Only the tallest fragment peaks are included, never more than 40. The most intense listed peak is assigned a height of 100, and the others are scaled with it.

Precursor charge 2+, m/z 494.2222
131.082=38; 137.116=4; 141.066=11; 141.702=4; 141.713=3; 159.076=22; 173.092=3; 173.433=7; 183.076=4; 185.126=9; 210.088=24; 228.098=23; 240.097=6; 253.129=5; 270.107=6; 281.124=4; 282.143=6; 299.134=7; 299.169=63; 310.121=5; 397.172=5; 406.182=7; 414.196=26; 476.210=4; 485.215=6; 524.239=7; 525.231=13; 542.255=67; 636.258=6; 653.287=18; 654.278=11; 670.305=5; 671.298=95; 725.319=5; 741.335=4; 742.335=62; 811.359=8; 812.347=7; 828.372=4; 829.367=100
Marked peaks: {"y1 +R[Label:13C(6)15N(4)]": 185.126, "y2 +N": 299.169, "y3 +D": 414.196, "y4 +Q": 542.255, "y5 +E": 671.298, "y6 +A": 742.335, "y7 +S": 829.367, "b2 +GT": 159.076, "y2-NH3": 282.143, "y3-NH3": 397.172, "y4-H2O": 524.239, "y4-NH3": 525.231, "y5-H2O": 653.287, "y7-H2O": 811.359, "y7-NH3": 812.347, "y7-H2O^2+": 406.182, "b2-H2O": 141.066, "b3-H2O": 228.098, "b4-H2O": 299.134, "a2": 131.082, "parent-H2O^2+": 485.215}
Potential peptides:
1. GTSAEQDNR[Label:13C(6)15N(4)], 0.99
Mods: a heavy SILAC label on R9 | Formula: C30[13C]6H60N10[15N]4O18 | Explained intensity: 84% | Order taken from the database: G1-T2

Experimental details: The sample was digested using trypsin. Spectra were recorded on Orbitrap Fusion using HCD fragmentation.